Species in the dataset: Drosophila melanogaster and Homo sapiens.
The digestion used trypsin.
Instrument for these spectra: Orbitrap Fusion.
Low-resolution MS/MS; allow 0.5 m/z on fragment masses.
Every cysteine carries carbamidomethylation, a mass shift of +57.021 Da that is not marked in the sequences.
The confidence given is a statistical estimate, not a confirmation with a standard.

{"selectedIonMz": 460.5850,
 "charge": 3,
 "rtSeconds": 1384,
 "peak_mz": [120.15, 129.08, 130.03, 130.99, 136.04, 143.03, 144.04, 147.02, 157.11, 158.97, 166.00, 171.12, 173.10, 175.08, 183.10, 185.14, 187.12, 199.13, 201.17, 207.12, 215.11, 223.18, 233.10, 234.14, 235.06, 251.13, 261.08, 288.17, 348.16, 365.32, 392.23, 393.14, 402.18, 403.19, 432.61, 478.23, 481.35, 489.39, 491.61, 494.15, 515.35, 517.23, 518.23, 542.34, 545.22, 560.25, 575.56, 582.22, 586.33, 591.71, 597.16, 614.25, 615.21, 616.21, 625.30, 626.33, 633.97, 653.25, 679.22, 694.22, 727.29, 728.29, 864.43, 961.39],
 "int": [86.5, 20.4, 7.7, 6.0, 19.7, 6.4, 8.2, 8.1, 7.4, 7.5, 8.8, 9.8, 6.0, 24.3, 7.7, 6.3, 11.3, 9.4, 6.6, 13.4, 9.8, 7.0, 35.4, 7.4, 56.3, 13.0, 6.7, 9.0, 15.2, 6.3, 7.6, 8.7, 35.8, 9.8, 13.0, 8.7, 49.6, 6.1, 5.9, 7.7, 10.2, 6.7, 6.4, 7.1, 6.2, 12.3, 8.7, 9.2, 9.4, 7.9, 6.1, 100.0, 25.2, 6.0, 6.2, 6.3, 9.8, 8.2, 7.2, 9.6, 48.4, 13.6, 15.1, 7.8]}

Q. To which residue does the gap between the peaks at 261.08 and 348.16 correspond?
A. Gap of 87.08 observed, consistent with residue mass 87.03 for serine (S).

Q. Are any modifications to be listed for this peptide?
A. No, none to report.

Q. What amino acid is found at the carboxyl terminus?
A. R, that is, arginine.

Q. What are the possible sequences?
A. LFSAPHLPDLNR
Match confidence: 99%

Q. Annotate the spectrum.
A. y5 614.25, immonium F 120.15, y8²⁺ 481.35, y6 727.29, y3 402.18, a2 233.10, y5+i 615.21, y1 175.08, b3 348.16, y7 864.43, y6+i 728.29, y7²⁺ or b8²⁺ 432.61, y10²⁺ 560.25, y11²⁺ 633.97, y3+i 403.19, b6 653.25, y8 961.39, y1-H2O 157.11, b2 261.08, y4 517.23, y5-NH3 597.16

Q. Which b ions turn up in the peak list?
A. b2, b3 and b6.

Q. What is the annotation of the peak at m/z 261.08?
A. mz=261.08; ion=b2; description=the first 2 residues (LF), charge 1+